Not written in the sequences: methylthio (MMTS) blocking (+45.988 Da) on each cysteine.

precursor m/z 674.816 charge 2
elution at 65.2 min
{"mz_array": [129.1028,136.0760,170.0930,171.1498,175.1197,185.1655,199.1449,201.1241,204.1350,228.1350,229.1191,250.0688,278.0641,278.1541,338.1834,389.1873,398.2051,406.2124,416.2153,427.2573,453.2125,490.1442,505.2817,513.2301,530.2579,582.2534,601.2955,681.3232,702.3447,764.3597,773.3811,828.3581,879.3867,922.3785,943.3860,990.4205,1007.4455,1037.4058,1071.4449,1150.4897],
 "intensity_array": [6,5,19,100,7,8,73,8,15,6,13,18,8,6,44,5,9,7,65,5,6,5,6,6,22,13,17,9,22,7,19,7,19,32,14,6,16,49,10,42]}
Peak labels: y1-H2O (129.1028); a2 (171.1498); b2 (199.1449); internal ID-CO (201.1241); y2 (204.1350); internal ID (229.1191); y4-H2O (398.2051); y4 (416.2153); b4 (427.2573); y5-NH3 (513.2301); y5 (530.2579); y6 (601.2955); y7 (702.3447); y8 (773.3811); y9 (922.3785); y10 (1037.4058); y11 (1150.4897)
Proposed peptide: VVIDCATANPDGK [0.99]
Modified residues: only the fixed ones
Bonds covered: 9 of 12
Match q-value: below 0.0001
Order not shown by the fragments: P10-D11, G12-K13

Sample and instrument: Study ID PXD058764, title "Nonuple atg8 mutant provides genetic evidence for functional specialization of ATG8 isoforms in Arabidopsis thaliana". Source species: Arabidopsis thaliana. Sample conditions: strain: Col-0; material: seedlings, 7-day-old; extract: streptavidin pull-down of biotinylated proteins, on-bead trypsin digest. Cleavage enzyme: trypsin. Measured on Orbitrap Exploris 480 (HCD).